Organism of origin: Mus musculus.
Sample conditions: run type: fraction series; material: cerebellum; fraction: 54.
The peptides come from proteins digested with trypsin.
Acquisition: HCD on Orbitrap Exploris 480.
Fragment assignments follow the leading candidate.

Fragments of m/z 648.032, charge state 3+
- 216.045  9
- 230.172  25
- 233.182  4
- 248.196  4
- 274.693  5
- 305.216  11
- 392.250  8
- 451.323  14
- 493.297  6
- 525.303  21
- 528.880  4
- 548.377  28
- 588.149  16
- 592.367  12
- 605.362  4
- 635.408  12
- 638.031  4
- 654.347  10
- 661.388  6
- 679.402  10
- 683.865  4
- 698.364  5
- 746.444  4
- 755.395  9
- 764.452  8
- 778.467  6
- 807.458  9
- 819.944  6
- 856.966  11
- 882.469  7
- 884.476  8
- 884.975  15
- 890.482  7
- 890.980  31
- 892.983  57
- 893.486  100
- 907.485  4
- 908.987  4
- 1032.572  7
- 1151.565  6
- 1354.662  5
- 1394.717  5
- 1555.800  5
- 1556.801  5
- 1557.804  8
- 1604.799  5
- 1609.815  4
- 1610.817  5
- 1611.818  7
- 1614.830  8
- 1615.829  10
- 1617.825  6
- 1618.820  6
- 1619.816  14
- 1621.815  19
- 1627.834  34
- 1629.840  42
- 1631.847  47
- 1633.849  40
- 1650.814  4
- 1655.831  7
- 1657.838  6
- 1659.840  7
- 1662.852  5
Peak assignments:
451.32 y1
548.38 y2
274.69 y2++
635.41 y3
764.45 y4
392.25 b1
493.30 b2
592.37 b3
679.40 b4
778.47 b5
525.30 b7++
654.35 b9++
1394.72 b10
746.44 y4-H2O
661.39 b4-H2O
1032.57 b7-NH3
305.22 cleaved tag
Possible identities:
- [TMTpro]-STVSVDREESPK[TMTpro] (confidence 0.99)
Modifications: a TMTpro tag on the N-terminus and a TMTpro tag on K12; Explained intensity: 21%; Cleavages seen: 10 of 11; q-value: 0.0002; Residues the ladder does not order: D6-R7